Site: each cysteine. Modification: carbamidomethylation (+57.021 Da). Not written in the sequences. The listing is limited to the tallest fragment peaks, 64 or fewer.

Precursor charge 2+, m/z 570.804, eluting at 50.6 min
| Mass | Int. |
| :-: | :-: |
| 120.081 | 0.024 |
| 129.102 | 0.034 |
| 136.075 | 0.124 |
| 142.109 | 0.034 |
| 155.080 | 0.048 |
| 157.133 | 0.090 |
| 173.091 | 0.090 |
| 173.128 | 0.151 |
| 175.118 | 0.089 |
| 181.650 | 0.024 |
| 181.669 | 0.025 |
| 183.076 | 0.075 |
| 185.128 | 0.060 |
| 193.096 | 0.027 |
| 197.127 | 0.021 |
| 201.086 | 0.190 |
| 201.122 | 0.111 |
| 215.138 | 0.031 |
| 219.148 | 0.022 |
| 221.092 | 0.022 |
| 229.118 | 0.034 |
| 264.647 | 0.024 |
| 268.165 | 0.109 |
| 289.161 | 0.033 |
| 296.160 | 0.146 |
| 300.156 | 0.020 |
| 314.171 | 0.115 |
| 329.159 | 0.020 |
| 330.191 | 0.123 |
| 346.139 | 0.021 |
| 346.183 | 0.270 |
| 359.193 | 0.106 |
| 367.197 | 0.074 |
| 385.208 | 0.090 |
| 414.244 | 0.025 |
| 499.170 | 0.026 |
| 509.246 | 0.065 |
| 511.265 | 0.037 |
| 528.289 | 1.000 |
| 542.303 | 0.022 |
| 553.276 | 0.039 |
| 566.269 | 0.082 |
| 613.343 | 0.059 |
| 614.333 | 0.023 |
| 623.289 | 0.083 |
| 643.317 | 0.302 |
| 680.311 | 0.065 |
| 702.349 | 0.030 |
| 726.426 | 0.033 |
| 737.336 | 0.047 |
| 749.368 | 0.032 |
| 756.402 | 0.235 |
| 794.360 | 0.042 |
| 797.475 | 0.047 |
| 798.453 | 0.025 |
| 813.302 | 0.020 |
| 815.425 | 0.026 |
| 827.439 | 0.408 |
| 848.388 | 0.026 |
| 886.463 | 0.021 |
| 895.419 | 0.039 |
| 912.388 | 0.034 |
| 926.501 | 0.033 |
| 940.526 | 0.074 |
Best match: EAIAIDPQQR
Assignment confidence: secure
Modified residues: none
Monoisotopic mass: 1139.5935 Da
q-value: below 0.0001
Taxon: Mycobacterium tuberculosis
Order not fixed by the main ion series: E1-A2, P7-Q9
Annotation: y1 = 175.118 | y4 = 528.289 | y5 = 643.317 | y6 = 756.402 | y7 = 827.439 | y8 = 940.526 | b2 = 201.086 | b3 = 314.171 | b4 = 385.208 | y4-17 = 511.265 | b2-18 = 183.076 | b3-18 = 296.160 | b4-18 = 367.197 | a2 = 173.091 | internal AI-28 = 157.133 | internal AI = 185.128 | internal ID-28 = 201.122 | internal ID = 229.118 | internal AID = 300.156

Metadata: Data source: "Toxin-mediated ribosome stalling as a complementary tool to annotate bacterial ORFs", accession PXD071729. Taxonomy: Mycobacterium tuberculosis H37Rv. Digestion enzyme: trypsin. Measurements were performed with Orbitrap Eclipse as the instrument.